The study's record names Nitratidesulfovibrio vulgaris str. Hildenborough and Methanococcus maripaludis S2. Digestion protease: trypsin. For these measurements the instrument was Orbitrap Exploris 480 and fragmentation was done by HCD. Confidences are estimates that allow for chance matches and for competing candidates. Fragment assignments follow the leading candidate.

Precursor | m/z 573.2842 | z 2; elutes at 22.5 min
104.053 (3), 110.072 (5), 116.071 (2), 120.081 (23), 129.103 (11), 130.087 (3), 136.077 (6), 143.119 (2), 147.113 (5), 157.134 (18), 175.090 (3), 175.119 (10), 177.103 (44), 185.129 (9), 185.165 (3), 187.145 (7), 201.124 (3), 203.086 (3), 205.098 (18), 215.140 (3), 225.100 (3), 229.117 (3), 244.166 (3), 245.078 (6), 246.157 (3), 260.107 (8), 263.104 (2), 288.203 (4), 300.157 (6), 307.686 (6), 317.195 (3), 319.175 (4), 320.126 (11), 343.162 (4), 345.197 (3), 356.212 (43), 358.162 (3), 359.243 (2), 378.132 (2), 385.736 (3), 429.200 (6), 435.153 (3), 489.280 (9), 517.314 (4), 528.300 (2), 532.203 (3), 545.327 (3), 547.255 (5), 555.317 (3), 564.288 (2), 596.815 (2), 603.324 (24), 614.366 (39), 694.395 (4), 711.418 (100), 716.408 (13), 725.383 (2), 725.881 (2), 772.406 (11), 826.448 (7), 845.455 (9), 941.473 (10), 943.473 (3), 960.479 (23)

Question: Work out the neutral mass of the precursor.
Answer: The value is 1144.554 Da, the product of (m/z − 1.00728) and 2.

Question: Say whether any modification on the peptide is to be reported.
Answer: No.

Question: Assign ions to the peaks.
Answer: {"120.081": "imm. F", "157.134": "LA-28 internal", "175.119": "y1", "177.103": "a2", "185.129": "LA internal", "201.124": "SL internal", "205.098": "b2", "246.157": "y2", "263.104": "FD internal", "307.686": "y6^2", "317.195": "y3", "320.126": "b3", "356.212": "y7^2", "378.132": "FDD internal", "435.153": "b4", "517.314": "y5", "532.203": "b5", "614.366": "y6", "694.395": "y7-17", "711.418": "y7", "826.448": "y8", "941.473": "y9"}

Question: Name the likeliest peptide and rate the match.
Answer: GFDDPPSLAAR
Est. probability: 99%
Not ruled out: none

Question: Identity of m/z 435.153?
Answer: The ion at m/z 435.153 is b4, corresponding to the first 4 residues (GFDD), charge 1+.

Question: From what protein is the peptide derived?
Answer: Arsenate reductase (arsC, Q72BJ0, Nitratidesulfovibrio vulgaris), residues 102 to 112.

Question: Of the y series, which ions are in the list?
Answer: y1, y2, y3, y5, y6, y7, y8 and y9.

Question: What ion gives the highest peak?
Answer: The ion observed at m/z 711.418 is y7. It represents the last 7 residues (PPSLAAR), charge 1+.